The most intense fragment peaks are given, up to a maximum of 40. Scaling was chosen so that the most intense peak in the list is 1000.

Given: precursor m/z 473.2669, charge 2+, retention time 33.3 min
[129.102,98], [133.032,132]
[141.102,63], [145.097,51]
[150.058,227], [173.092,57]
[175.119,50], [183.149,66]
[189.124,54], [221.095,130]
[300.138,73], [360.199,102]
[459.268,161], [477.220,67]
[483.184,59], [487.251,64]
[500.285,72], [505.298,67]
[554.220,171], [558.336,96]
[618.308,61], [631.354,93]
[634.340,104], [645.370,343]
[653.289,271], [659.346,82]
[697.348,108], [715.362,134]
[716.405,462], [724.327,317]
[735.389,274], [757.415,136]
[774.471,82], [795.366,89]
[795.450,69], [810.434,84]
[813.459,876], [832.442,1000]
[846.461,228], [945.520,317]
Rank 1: LPTESTKAV 99%
Monoisotopic mass: 944.5179 Da
Intensity explained: 30%
Bond coverage: 5 of 8
Protein match: Protein HEG homolog 1 (HEG1, Q9ULI3)
Location: 801-809
Taxon: Homo sapiens
Peaks accounted for: 183.149 -> a2+ | 189.124 -> y2+ | 505.298 -> y5+ | 634.340 -> y6+ | 735.389 -> y7+ | 757.415 -> b7+ | 810.434 -> b8-H2O+ | 832.442 -> y8+ | 945.520 -> precursor+
Probably co-isolated: MPASVVGQR (2+, m/z 472.75): 175.119 -> y1+ | 300.138 -> b3+ | 360.199 -> y3+ | 459.268 -> y4+ | 558.336 -> y5+ | 645.370 -> y6+ | 716.405 -> y7+ | 813.459 -> y8+

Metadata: Species: Homo sapiens. Sample details: material: primary tumor tissue (colon); clinical group: colorectal adenocarcinoma; extract: HLA class I peptides (W6/32 immunoprecipitation). A protease was not used on the sample before the peptides were measured. Run on Orbitrap Ascend.